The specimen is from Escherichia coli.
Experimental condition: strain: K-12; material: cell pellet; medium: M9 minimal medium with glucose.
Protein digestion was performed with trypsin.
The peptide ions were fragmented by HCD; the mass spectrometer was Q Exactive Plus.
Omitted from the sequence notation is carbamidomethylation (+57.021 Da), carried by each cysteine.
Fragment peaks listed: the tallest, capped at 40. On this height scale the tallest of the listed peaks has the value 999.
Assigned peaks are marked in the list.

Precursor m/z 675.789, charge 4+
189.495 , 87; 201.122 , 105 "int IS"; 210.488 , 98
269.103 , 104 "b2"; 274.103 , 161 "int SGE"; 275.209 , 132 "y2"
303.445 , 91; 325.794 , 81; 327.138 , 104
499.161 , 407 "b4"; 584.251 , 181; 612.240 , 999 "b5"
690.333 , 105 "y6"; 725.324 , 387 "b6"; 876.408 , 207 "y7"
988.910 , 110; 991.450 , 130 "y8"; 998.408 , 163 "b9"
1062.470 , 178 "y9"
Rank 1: HMDDIISGEFSSGMMADWANDDKK - fairly high
Mods: none; Molecular formula: C113H170N30O41S3; Theoretical neutral mass: 2699.1302 Da; Explained intensity: 80%; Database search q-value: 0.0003; Protein match: Ketol-acid reductoisomerase (NADP(+)) (ilvC, P58256); Protein positions: 303-326; Taxon: Escherichia coli; Neutral mass: 2699.127 Da